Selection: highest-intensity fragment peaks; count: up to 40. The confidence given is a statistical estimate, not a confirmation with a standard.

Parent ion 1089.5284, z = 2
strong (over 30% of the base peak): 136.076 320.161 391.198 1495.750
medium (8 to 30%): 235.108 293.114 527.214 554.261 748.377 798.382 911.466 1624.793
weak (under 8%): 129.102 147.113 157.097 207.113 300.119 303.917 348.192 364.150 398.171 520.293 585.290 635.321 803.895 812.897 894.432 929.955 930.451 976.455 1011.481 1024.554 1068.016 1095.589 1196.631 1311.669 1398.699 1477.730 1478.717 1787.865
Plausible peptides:
1. (+43.01)-LYAYEPSDTALLYDNMKK, probability 85%
PTMs: carbamylation on the N-terminus | Chemical formula: C98H148N22O32S | Calculated monoisotopic mass: 2177.0351 Da | Mass error: +3.3 ppm | Explained intensity: 97% | Bonds covered: 15 of 17 | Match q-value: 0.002 | From protein: Anterior gradient protein 2 homolog (Agr2, O88312) | Protein positions: 149-166 | Precursor neutral mass: 2177.042 Da | Residues the ladder does not order: N15-K17
Peaks accounted for: {"129.102": "a1", "136.076": "imm(Y)", "147.113": "y1", "157.097": "b1", "207.113": "int(YA-CO)", "235.108": "int(YA)", "293.114": "int(YE)", "300.119": "int(PSD)", "320.161": "b2", "364.150": "int(AYE)", "391.198": "b3", "398.171": "int(YAY)", "520.293": "y4", "527.214": "int(YAYE)", "554.261": "b4", "585.290": "int(PSDTAL)", "635.321": "y5", "748.377": "y13 2+", "798.382": "y6", "803.895": "y14-H2O 2+", "812.897": "y14 2+", "894.432": "y15 2+", "911.466": "y7", "929.955": "y16 2+", "930.451": "y16 2+ iso1", "1011.481": "y17 2+", "1024.554": "y8", "1095.589": "y9", "1196.631": "y10", "1311.669": "y11", "1398.699": "y12", "1477.730": "y13-H2O", "1478.717": "y13-NH3", "1495.750": "y13", "1624.793": "y14", "1787.865": "y15"}

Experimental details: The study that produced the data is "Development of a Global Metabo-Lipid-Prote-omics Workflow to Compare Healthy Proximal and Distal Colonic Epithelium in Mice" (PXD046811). Origin (species): Mus musculus. Experimental condition: genotype: wild type; health: healthy. Cleaved with trypsin. MS instrument: Q Exactive HF-X | fragmentation: HCD.